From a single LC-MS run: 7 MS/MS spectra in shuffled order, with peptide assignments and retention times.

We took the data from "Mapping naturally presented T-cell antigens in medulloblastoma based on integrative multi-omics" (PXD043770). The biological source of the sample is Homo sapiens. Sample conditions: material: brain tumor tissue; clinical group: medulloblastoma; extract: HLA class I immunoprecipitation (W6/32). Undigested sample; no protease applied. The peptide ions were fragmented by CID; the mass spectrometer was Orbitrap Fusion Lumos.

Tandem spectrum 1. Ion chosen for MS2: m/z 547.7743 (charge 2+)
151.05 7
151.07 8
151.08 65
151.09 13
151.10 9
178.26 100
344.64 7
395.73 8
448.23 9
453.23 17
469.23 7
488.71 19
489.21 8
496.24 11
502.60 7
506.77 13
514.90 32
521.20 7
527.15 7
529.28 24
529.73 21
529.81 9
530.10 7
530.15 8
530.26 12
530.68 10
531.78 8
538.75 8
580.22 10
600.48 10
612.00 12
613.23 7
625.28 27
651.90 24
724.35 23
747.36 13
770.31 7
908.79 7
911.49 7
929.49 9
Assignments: 496.24 is y4, 625.28 is y5 +E, 724.35 is y6 +V, 929.49 is b8, 453.23 is b4-NH3, 911.49 is b8-H2O
Likeliest peptide: QEIVETTKM[+15.9949]
Probability correct: 99%
tR = 25.8 min

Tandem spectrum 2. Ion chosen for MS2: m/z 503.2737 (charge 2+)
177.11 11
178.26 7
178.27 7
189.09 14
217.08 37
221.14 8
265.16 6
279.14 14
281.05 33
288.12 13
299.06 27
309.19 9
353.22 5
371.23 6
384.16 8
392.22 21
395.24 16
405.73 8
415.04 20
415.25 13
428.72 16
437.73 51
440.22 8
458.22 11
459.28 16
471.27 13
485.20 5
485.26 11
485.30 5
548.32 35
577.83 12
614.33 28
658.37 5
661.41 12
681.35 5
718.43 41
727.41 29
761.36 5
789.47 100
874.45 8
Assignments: 279.14 is y2 +M[+15.9949]I, 392.22 is y3 +I, 548.32 is y4 +R, 661.41 is y5 +L, 718.43 is y6 +G, 789.47 is y7 +A, 395.24 is y7^2, 217.08 is b2 +SE, 288.12 is b3 +A, 458.22 is b5 +GL, 614.33 is b6 +R, 727.41 is b7 +I, 874.45 is b8 +M[+15.9949], 437.73 is b8^2, 440.22 is b5-H2O, 428.72 is b8-H2O^2, 189.09 is a2, 471.27 is prec-CH4SO^2
Likeliest peptide: SEAGLRIM[+15.9949]I
Probability correct: 99%
tR = 57.7 min

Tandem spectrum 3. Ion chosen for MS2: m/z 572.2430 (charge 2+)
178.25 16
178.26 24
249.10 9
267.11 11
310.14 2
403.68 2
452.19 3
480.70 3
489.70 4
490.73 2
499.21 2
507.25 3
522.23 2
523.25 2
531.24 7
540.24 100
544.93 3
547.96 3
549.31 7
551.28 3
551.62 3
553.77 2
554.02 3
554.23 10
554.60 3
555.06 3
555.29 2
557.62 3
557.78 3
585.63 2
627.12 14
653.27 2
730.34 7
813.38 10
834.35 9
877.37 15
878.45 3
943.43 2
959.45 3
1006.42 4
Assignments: 310.14 is y3 +SGF, 730.34 is y6 +KEY, 877.37 is y7 +M[+15.9949], 1006.42 is y8 +E, 267.11 is b2 +HE, 834.35 is b6, 489.70 is b8^2 +SG, 813.38 is y7-CH4SO, 249.10 is b2-H2O, 653.27 is b5-H2O, 452.19 is b7-H2O^2, 480.70 is b8-H2O^2, 540.24 is prec-CH4SO^2
Likeliest peptide: HEM[+15.9949]KEYSGF
Probability correct: 99%
tR = 27.3 min

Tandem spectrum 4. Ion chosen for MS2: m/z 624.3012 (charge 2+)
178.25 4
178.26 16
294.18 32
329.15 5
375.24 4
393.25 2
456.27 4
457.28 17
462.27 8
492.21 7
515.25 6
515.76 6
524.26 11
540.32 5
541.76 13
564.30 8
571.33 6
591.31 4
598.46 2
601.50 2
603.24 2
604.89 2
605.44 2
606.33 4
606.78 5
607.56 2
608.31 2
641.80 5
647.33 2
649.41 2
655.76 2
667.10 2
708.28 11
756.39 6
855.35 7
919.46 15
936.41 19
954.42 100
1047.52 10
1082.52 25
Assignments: 294.18 is y2 +KF, 393.25 is y3 +V, 540.32 is y4 +F, 756.39 is y6 +ES, 919.46 is y7 +Y, 1047.52 is y8 +Q, 524.26 is y8^2, 329.15 is b3 +AEQ, 492.21 is b4 +Y, 708.28 is b6 +ES, 855.35 is b7 +F, 954.42 is b8 +V, 1082.52 is b9 +K, 541.76 is b9^2, 375.24 is y3-H2O, 515.25 is y8-H2O^2, 603.24 is b5-H2O, 936.41 is b8-H2O, 462.27 is int(SFVK), 515.76 is y8-H2O^2 isotope
Likeliest peptide: AEQYESFVKF
Probability correct: 99%
tR = 65.1 min

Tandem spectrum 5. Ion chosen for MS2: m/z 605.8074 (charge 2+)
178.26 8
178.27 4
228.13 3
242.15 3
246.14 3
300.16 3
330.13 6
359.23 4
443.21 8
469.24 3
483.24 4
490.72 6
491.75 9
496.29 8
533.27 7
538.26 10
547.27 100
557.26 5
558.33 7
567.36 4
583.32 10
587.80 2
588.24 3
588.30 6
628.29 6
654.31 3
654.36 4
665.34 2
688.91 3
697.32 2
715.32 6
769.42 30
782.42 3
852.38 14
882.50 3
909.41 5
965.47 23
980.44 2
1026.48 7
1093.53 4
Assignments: 246.14 is y2 +QV, 359.23 is y3 +I, 496.29 is y4 +H, 583.32 is y5 +S, 782.42 is y7 +QA, 1026.48 is y9 +DE, 300.16 is b3 +ALD, 557.26 is b5 +EQ, 628.29 is b6 +A, 715.32 is b7 +S, 852.38 is b8 +H, 965.47 is b9 +I, 483.24 is b9^2, 1093.53 is b10 +Q, 547.27 is b10^2, 228.13 is y2-H2O, 697.32 is b7-H2O, 538.26 is b10-H2O^2, 242.15 is int(IQ)
Likeliest peptide: ALDEQASHIQV
Probability correct: 99%
tR = 46.6 min

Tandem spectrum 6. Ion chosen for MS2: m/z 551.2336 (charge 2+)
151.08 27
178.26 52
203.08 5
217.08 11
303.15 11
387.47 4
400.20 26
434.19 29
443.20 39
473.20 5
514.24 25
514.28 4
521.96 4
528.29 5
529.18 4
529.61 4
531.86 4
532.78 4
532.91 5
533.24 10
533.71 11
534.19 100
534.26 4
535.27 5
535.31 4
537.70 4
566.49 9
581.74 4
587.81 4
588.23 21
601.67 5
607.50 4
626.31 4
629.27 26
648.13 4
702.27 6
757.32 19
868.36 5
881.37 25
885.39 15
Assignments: 303.15 is y2 +HF, 400.20 is y3 +P, 514.24 is y4 +N, 629.27 is y5 +D, 757.32 is y6 +Q, 885.39 is y7 +Q, 443.20 is y7^2, 217.08 is b2 +SE, 473.20 is b4 +QQ, 588.23 is b5 +D, 702.27 is b6 +N, 868.36 is y7-NH3, 434.19 is y7-H2O^2
Likeliest peptide: SEQQDNPHF
Probability correct: 99%
tR = 29.5 min

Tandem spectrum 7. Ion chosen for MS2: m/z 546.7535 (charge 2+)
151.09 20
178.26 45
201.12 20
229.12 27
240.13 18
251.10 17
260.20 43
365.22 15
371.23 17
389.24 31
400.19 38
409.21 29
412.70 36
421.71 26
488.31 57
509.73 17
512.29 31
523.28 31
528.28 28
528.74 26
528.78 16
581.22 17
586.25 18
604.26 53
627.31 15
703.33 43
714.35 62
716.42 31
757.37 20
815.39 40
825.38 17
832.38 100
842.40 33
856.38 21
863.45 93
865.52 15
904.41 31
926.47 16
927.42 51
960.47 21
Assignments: 365.22 is y3 +KAF, 512.29 is y4 +F, 627.31 is y5 +D, 714.35 is y6 +S, 842.40 is y7 +Q, 421.71 is y7^2, 251.10 is b2 +YS, 581.22 is b5 +QSD, 856.38 is b7 +FK, 927.42 is b8 +A, 825.38 is y7-NH3, 412.70 is y7-H2O^2
Likeliest peptide: YSQSDFKAF
Probability correct: 99%
Likely also present: VEM[+15.9949]DIVEKL (2+), giving 229.12 is b2, 260.20 is y2, 389.24 is y3, 488.31 is y4, 604.26 is b5, 703.33 is b6, 716.42 is y6, 832.38 is b7, 863.45 is y7, 960.47 is b8
tR = 51.9 min